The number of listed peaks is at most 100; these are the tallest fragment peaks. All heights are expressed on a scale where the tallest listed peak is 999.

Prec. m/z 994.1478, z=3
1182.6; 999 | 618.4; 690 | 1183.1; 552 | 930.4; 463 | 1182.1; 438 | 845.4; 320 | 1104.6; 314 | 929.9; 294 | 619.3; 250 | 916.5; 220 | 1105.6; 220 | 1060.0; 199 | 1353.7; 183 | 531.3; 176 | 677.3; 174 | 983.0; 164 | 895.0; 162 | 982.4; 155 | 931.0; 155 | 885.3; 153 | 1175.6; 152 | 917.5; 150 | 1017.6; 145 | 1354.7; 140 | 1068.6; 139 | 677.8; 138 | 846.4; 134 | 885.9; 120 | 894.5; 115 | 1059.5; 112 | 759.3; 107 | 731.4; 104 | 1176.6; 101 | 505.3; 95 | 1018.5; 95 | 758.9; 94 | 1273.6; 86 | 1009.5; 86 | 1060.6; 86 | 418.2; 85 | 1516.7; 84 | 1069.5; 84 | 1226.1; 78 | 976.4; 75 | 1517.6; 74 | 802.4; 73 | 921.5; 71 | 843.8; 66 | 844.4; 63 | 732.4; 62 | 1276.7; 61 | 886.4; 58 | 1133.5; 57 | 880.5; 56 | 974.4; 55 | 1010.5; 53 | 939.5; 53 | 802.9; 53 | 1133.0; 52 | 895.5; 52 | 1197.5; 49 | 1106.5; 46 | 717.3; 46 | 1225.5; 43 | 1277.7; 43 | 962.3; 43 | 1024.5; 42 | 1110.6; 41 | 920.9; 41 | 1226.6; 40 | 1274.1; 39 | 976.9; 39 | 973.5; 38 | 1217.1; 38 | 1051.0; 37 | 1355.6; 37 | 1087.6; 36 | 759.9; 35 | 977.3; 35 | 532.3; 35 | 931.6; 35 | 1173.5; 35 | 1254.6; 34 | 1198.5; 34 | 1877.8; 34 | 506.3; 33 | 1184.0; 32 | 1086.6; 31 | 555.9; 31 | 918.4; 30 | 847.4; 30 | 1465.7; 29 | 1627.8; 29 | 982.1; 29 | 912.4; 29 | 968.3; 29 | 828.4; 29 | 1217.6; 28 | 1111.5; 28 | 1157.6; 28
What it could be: {"[+304.2071]-AEPDYETSGVYSTTASTANLSLQDR": 0.99}
PTMs: a TMTpro tag on the N-terminus | Elemental formula: C120[13C]7H199N31[15N]2O49 | Monoisotopic mass: 2979.4270 Da | Mass error: -1.8 ppm | Explained intensity: 62% | Protein's organism: Homo sapiens | Observed mass: 2979.422 Da
Annotation:
y3 418.2
b2 505.3
b2 M+1 506.3
y4 531.3
y4 M+1 532.3
y5 618.4
y5 M+1 619.3
b10 2+ 677.3
b4 717.3
y6 731.4
y6 M+1 732.4
b11 2+ 758.9
b12 2+ 802.4
y7-NH3 828.4
y7 845.4
y7 M+1 846.4
b5 880.5
b14-H2O 2+ 894.5
y8 916.5
y8 M+1 917.5
b15-H2O 2+ 930.4
b16-H2O 2+ 973.5
b16 2+ 983.0
b6 1009.5
b6 M+1 1010.5
y9 1017.6
y9 M+1 1018.5
y20 2+ 1051.0
b18-H2O 2+ 1059.5
b18 2+ 1068.6
y10-H2O 1086.6
y10-NH3 1087.6
y10 1104.6
y10 M+1 1105.6
b7 1110.6
b7 M+1 1111.5
y11-H2O 1157.6
y11 1175.6
y11 M+1 1176.6
b20 2+ 1182.6
b8 1197.5
b8 M+1 1198.5
b9 1254.6
y12 1276.7
y12 M+1 1277.7
b10 1353.7
b10 M+1 1354.7
b11 1516.7
b11 M+1 1517.6
y15 1627.8

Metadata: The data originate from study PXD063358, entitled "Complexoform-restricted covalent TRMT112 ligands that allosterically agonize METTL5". The sample was taken from Homo sapiens. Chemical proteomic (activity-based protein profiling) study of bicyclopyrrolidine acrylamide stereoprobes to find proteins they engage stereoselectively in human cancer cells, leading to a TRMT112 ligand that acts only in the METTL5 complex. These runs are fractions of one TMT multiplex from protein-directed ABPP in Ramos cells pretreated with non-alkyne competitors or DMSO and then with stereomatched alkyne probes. Experimental condition: strain: Ramos; material: cells; extract: streptavidin enrichment of probe-labelled proteins (protein-directed ABPP); method: TMT multiplex, MS3, Orbitrap; multiplexed conditions: DMSO or competitors FWG-1A, FWG-1B, FWG-2A, FWG-2B (50 µM, 3 h) followed by alkyne probes FWG-3A, FWG-3B, FWG-4A, FWG-4B (10 µM, 1 h); fraction: 05. Protease: trypsin. The data were collected using CID fragmentation. Low-resolution MS/MS; allow 0.5 m/z on fragment masses.